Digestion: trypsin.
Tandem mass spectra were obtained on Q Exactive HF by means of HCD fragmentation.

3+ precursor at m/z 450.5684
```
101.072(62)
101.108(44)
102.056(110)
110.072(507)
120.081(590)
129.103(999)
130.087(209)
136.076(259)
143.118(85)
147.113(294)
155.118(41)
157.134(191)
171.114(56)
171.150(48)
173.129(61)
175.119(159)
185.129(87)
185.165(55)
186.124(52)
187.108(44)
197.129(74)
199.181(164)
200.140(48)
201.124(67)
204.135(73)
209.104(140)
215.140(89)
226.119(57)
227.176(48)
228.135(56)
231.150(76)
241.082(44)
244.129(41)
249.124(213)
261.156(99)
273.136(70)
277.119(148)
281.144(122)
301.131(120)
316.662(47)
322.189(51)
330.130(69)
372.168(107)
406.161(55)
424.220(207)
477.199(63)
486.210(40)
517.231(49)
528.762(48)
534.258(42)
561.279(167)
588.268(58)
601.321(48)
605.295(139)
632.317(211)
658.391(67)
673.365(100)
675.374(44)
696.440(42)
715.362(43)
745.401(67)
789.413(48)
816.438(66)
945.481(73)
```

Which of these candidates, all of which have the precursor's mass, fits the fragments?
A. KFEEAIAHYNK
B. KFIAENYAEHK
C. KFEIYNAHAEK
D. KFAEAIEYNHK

A, i.e. KFEEAIAHYNK.

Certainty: firm, 99%
Peak identities:
* 147.113 = y1
* 261.156 = y2
* 424.220 = y3
* 561.279 = y4
* 281.144 = y4²⁺
* 632.317 = y5
* 316.662 = y5²⁺
* 745.401 = y6
* 816.438 = y7
* 945.481 = y8
* 534.258 = b4
* 605.295 = b5
* 789.413 = b7
* 129.103 = y1-H2O
* 130.087 = y1-NH3
* 244.129 = y2-NH3
* 528.762 = y9-H2O²⁺
* 517.231 = b4-NH3
* 588.268 = b5-NH3
* 101.108 = a1
* 157.134 = internal-AI-CO
* 185.129 = internal-AI
* 209.104 = internal-AH
* 249.124 = internal-FE-CO
* 273.136 = internal-HY-CO
* 277.119 = internal-FE
* 301.131 = internal-HY
* 322.189 = internal-IAH
* 330.130 = internal-EEA
* 372.168 = internal-AHY
* 406.161 = internal-FEE
* 477.199 = internal-FEEA
* 486.210 = internal-AHYN
* 102.056 = Imm-E
* 110.072 = Imm-H
* 120.081 = Imm-F
* 136.076 = Imm-Y